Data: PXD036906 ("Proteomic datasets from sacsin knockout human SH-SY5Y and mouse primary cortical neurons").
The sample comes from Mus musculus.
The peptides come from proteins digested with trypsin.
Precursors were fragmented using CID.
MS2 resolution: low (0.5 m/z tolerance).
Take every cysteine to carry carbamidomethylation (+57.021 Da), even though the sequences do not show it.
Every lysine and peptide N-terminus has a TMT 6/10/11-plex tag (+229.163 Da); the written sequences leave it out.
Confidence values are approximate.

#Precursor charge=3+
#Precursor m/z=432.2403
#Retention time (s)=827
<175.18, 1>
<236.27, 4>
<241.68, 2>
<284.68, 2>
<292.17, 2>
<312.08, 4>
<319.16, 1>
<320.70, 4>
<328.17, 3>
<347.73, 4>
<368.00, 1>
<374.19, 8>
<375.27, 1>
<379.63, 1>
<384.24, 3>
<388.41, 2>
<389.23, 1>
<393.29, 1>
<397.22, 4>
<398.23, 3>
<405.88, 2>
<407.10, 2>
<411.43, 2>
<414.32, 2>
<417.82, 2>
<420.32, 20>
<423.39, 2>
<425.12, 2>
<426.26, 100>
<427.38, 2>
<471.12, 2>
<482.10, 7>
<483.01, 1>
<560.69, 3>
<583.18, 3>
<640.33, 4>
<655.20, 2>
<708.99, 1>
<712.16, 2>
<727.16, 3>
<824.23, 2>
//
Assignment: SGPPSGTGLHR
Probability: 99%
Competing matches: none close
Molecular formula: C52[13C]4H92N17[15N]O17 | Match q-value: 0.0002 | Protein: Phosphatidylethanolamine-binding protein 1 (Pebp1, P70296) | Position in protein: 109-119 | Taxon: Mus musculus | Measured neutral mass: 1293.699 Da
Labelled peaks:
y(2) +HR	312.08
y(4) +GL	482.10
y(5) +T	583.18
y(6) +G	640.33
y(7) +S	727.16
b(2) +SG	374.19
b(5) +PPS	655.20
b(5)++	328.17
b(6) +G	712.16
b(10)++	560.69
b(6)-H2O++	347.73
parent-H2O+++	426.26
b(2) 13C	375.27
y(4) 13C	483.01